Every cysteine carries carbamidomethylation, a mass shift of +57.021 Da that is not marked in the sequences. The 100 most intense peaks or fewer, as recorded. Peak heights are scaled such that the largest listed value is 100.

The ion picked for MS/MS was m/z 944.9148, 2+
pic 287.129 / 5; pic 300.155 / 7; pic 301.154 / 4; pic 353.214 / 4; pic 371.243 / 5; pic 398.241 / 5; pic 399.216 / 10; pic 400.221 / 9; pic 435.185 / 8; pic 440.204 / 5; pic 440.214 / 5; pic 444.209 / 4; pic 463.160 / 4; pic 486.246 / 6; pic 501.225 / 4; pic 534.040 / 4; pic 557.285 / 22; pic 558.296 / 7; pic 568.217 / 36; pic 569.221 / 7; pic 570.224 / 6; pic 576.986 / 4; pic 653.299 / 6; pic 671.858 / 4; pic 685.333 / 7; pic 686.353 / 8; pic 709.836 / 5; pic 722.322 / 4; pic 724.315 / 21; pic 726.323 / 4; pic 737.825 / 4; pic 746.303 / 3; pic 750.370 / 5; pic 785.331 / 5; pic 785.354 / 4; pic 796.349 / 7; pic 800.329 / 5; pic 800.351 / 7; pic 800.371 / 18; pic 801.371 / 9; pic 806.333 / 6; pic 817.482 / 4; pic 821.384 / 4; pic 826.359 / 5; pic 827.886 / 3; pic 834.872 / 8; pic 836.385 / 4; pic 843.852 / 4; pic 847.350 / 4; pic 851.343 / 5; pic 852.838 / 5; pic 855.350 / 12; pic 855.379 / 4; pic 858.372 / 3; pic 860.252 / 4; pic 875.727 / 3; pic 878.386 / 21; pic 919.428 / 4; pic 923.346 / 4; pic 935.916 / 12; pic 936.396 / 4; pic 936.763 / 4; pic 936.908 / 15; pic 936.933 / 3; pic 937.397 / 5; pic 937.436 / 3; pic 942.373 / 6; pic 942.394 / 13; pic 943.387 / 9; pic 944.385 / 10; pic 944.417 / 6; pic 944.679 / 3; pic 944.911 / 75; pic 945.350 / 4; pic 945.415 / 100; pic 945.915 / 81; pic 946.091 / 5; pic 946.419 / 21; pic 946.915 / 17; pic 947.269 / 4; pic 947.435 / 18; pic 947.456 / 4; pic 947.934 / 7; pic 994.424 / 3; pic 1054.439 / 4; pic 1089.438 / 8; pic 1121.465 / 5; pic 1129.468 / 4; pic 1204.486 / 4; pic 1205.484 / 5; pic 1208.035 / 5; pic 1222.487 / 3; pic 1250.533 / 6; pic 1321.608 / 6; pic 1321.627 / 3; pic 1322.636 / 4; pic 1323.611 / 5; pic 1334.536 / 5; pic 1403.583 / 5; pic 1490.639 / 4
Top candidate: LADVSAQDFSMRPSYSD
Confidence: 0.99
Mods: none | Calculated mass: 1887.8309 Da | Precursor mass error: -8.4 ppm | Peptide ends: one end was not made by the enzyme | Stretches of unproven order: L1-D3, S14-Y15
Assignments:
m/z 300.155: b3
m/z 399.216: b4
m/z 435.185: int(PSYS)
m/z 486.246: b5
m/z 557.285: b6
m/z 568.217: y5
m/z 569.221: y5 13C
m/z 709.836: b13++
m/z 724.315: y6
m/z 800.371: b8
m/z 801.371: b8 13C
m/z 826.359: b15-NH3++
m/z 834.872: b15++
m/z 843.852: y15-H2O++
m/z 855.379: y7
m/z 878.386: b16++
m/z 935.916: precursor-H2O++
m/z 936.396: precursor-NH3++
m/z 942.394: y8
m/z 944.911: precursor++
m/z 945.415: precursor++ 13C
m/z 945.915: precursor++ 13C2
m/z 946.419: precursor++ 13C3
m/z 947.456: b9
m/z 1204.486: y10
m/z 1205.484: y10 13C
m/z 1321.627: b12
m/z 1322.636: b12 13C
m/z 1403.583: y12
m/z 1490.639: y13

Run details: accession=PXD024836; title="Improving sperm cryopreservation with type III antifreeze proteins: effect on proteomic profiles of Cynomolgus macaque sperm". Digested with trypsin. Acquired on timsTOF Pro.